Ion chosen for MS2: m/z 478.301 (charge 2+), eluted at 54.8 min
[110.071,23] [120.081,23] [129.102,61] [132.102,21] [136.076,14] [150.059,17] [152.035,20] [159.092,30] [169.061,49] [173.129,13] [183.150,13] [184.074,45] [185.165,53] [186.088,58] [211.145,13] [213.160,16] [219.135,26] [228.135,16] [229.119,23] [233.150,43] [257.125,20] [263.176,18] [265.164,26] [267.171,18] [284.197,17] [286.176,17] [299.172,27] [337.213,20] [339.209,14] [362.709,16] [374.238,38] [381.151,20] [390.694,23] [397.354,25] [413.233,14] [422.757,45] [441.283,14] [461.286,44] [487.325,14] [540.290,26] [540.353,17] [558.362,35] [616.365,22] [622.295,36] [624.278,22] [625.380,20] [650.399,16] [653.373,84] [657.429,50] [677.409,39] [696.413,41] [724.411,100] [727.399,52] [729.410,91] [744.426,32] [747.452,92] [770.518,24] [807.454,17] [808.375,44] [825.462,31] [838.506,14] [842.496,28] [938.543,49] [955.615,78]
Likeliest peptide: GQIVAIKQV, probability 99%
Mods: none; Calculated mass: 954.5862 Da; Explained intensity: 16%; Bond coverage: 5 of 8; From protein: Serine/threonine-protein kinase 4 (STK4, Q13043); Position in protein: 53-61; Organism: Homo sapiens; Order not shown by the fragments: G1-Q2, K7-V9
Interpreted peaks:
[110.071,23] [?] [120.081,23] [?] [129.102,61] [?] [132.102,21] [?] [136.076,14] [?] [150.059,17] [?] [152.035,20] [?] [159.092,30] [?] [169.061,49] [b2-NH3] [173.129,13] [?] [183.150,13] [?] [184.074,45] [?] [185.165,53] [?] [186.088,58] [b2] [211.145,13] [?] [213.160,16] [?] [219.135,26] [?] [228.135,16] [y2-H2O] [229.119,23] [y2-NH3] [233.150,43] [?] [257.125,20] [?] [263.176,18] [?] [265.164,26] [?] [267.171,18] [?] [284.197,17] [?] [286.176,17] [?] [299.172,27] [b3] [337.213,20] [?] [339.209,14] [?] [362.709,16] [?] [374.238,38] [y3] [381.151,20] [?] [390.694,23] [?] [397.354,25] [?] [413.233,14] [?] [422.757,45] [?] [441.283,14] [?] [461.286,44] [?] [487.325,14] [y4] [540.290,26] [?] [540.353,17] [?] [558.362,35] [y5] [616.365,22] [?] [622.295,36] [?] [624.278,22] [?] [625.380,20] [?] [650.399,16] [?] [653.373,84] [?] [657.429,50] [y6] [677.409,39] [?] [696.413,41] [?] [724.411,100] [?] [727.399,52] [?] [729.410,91] [?] [744.426,32] [?] [747.452,92] [?] [770.518,24] [y7] [807.454,17] [?] [808.375,44] [?] [825.462,31] [?] [838.506,14] [?] [842.496,28] [?] [938.543,49] [?] [955.615,78] [?]

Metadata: organism=Homo sapiens. Sample details: material: primary tumor tissue (colon); clinical group: colorectal adenocarcinoma; extract: HLA class I peptides (W6/32 immunoprecipitation). Which protease was used? None; the peptides were measured undigested. MS used: Orbitrap Ascend.